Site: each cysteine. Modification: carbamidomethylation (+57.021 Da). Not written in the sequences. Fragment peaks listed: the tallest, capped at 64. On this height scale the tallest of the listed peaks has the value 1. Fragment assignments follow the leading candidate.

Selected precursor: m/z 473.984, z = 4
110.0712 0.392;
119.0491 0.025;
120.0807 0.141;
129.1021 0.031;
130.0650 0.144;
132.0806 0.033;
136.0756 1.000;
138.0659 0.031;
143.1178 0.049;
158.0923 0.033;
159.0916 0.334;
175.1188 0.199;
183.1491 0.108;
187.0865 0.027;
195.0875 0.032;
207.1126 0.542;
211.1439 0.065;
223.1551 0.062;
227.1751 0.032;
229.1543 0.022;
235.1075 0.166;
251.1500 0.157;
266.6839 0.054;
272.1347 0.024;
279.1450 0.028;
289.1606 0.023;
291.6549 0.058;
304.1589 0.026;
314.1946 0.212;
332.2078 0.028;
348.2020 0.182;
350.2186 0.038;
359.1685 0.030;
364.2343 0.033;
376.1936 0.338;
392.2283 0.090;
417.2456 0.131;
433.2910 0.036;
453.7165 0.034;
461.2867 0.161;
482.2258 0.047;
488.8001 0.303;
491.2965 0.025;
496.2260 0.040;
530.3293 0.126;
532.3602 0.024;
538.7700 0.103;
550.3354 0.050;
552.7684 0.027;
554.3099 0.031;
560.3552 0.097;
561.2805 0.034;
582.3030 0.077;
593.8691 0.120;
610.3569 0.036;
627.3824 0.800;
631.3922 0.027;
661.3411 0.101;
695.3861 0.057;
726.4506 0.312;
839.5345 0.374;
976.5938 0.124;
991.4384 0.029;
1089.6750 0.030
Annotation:
136.0756: Y immonium
110.0712: H immonium
376.1936: y3
159.0916: W immonium
175.1188: y1
120.0807: F immonium
661.3411: y5
496.2260: b8²⁺
158.0923: y1-NH3
195.0875: b2
359.1685: y3-NH3
991.4384: b8
552.7684: b9²⁺
272.1347: y2-NH3
289.1606: y2
Peptide call: HGYKDWFGIQWVSNR (prob. 99%)
Matched intensity: 34%; Backbone bonds with an ion: 7 of 14; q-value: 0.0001; Protein: Rod outer segment membrane protein 1 (ROM1, P52205); Residues: 172-186
Likely co-fragmented peptide: YAPLHLVPLIER/3 at m/z 474.28, with b2 235.1075, y2 304.1589, y3 417.2456, y4 530.3293, b5 582.3030, y5 627.3824, b6 695.3861, y6 726.4506, y7 839.5345, y8 976.5938, y9 1089.6750

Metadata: The sample was obtained from Bos taurus. Enzymatic digestion was performed using trypsin. Tandem mass spectra were obtained on Orbitrap Exploris 480 by means of HCD fragmentation.